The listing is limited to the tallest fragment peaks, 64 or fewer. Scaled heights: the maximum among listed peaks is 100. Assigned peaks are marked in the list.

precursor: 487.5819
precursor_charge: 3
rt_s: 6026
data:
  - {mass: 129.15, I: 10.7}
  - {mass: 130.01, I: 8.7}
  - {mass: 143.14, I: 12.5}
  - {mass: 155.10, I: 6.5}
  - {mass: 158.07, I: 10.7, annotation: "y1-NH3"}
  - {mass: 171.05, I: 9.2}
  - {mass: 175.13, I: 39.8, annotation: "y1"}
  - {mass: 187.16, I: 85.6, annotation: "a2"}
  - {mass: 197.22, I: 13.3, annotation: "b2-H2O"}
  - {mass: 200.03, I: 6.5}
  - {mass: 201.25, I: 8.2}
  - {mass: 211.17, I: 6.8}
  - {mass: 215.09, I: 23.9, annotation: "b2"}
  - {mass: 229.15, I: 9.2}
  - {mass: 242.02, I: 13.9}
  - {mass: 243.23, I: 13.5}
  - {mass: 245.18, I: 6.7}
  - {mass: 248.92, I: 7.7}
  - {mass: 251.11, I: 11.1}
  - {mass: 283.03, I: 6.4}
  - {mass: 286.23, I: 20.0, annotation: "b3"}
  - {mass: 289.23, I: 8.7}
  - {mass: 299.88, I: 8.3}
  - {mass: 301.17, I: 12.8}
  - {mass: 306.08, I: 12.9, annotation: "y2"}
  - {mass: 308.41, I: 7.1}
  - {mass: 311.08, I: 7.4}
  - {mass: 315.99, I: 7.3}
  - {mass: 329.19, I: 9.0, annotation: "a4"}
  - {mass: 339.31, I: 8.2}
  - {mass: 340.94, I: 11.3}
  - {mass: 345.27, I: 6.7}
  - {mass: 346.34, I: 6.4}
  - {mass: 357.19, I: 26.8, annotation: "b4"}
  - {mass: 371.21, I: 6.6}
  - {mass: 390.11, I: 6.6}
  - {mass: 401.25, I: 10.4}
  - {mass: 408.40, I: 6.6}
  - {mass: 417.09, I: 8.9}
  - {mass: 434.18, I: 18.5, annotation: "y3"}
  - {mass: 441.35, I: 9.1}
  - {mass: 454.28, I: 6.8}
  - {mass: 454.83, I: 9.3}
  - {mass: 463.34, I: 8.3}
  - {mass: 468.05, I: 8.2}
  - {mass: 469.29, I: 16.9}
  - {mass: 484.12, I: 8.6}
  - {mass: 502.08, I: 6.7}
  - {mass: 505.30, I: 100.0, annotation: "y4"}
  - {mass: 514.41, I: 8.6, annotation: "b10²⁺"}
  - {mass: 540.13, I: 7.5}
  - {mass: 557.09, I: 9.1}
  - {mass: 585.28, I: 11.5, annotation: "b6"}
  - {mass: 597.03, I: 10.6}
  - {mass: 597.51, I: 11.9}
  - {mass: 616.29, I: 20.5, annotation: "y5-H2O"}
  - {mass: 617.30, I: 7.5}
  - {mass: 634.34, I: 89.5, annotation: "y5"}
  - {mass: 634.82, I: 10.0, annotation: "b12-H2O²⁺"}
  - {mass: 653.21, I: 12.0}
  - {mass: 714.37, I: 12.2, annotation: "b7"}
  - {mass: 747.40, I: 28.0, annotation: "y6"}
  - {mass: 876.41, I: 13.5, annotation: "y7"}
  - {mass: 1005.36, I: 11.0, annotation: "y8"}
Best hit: TLAAVEELEAQMR (confidence 99%)
Modifications: none
Molecular formula: C61H105N17O22S
Calculated monoisotopic mass: 1459.7341 Da
Mass error: -7.0 ppm
Intensity explained: 59%
Bond coverage: 11 of 12
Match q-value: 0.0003
Protein match: tRNA-binding domain-containing protein (AB1Y20_011333, A0AB34IMX3)
Position in protein: 147-159
Neutral mass: 1459.724 Da
Order taken from the database: T1-L2

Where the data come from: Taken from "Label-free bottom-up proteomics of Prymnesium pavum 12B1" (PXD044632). The biological material was derived from Prymnesium parvum. The sample: strain: 12B1; material: lyophilized cell pellet; extract: tryptic peptides (urea/SDS lysate). Enzymatic digestion was performed using trypsin. The fragmentation method was HCD, and the measurements were made on Orbitrap Fusion. Fragment m/z values are accurate only to about 0.5.